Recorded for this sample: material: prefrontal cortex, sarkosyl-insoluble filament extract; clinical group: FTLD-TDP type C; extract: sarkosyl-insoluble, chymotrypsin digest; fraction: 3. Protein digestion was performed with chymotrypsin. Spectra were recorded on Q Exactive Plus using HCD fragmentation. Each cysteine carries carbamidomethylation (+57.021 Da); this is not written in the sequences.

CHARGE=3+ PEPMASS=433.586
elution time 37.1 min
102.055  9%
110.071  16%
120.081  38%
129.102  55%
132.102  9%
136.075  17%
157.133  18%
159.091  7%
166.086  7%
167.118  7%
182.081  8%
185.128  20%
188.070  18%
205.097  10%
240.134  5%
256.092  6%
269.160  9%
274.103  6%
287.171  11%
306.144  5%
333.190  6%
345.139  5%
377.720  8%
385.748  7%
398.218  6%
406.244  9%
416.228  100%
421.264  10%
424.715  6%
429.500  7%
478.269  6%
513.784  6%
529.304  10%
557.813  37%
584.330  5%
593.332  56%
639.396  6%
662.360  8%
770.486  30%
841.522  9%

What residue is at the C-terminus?
It is leucine or isoleucine (L/I).

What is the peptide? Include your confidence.
IAGSEAPKRGSIL
Match probability: 99%

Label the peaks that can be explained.
imm E: 102.055
y1: 132.102
a2: 157.133
b2-H2O: 167.118
b2: 185.128
internal-GSE-H2O: 256.092
internal-GSE: 274.103
internal-AGSE: 345.139
y7(2+): 385.748
y8(2+): 421.264
y10(2+): 529.304
y11(2+): 557.813
b12(2+): 584.330
y12(2+): 593.332
internal-PKRGSI: 639.396
y7: 770.486
y8: 841.522